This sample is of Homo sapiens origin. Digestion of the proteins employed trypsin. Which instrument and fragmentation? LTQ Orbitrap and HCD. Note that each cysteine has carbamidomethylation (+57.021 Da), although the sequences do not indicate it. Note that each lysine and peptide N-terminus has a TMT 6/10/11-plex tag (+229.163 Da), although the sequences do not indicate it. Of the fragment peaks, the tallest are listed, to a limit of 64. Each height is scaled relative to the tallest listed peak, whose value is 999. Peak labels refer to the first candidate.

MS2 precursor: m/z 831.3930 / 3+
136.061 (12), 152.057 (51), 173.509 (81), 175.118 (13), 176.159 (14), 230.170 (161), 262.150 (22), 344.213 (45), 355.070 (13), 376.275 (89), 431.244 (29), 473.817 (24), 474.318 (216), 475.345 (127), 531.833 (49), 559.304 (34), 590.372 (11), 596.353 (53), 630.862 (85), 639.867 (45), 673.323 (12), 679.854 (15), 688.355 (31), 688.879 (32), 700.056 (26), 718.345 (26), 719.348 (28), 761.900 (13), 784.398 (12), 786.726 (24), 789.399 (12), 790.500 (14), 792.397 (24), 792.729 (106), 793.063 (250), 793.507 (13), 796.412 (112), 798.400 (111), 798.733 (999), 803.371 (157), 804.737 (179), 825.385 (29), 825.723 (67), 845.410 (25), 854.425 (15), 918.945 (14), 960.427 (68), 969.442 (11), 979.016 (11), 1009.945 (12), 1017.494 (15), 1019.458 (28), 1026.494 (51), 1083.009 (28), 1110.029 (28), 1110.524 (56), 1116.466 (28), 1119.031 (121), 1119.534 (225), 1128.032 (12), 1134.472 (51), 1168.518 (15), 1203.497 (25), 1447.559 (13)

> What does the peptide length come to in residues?
Peptide length = 15 residues.

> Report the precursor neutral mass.
M = (m/z − 1.00728) × 3 = 2491.157 Da.

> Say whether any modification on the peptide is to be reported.
Reportable modification: yes; phosphorylation on S9.

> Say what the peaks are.
- 376.275: y1 +K
- 475.345: y2 +V
- 590.372: y3 +D
- 474.318: y4++ +K
- 531.833: y5++ +D
- 596.353: y6++ +E
- 679.854: y7++ +S(ph)
- 845.410: y10++ +SED
- 344.213: b1 +N
- 431.244: b2 +S
- 559.304: b3 +Q
- 688.355: b4 +E
- 803.371: b5 +D
- 1019.458: b7 +SE
- 1134.472: b8 +D
- 630.862: y7-H3PO4++
- 796.412: y10-H3PO4++
- 1116.466: b8-H2O
- 1203.497: b9-H3PO4
- 1447.559: b11-H3PO4
- 960.427: b13-H3PO4++
- 798.733: precursor-H3PO4+++
- 825.385: precursor-H2O+++
- 825.723: precursor-NH3+++
- 230.170: whole tag

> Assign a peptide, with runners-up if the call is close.
  NSQEDSEDS(ph)EDKDVK: 0.98

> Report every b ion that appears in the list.
b1, b2, b3, b4, b5, b7 and b8.

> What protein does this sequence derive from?
Nuclear ubiquitous casein and cyclin-dependent kinase substrate 1 (NUCKS1, Q9H1E3), residues 53 to 67.

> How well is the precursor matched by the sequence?
The deviation from the calculated m/z of 831.3930 is 0.0 ppm.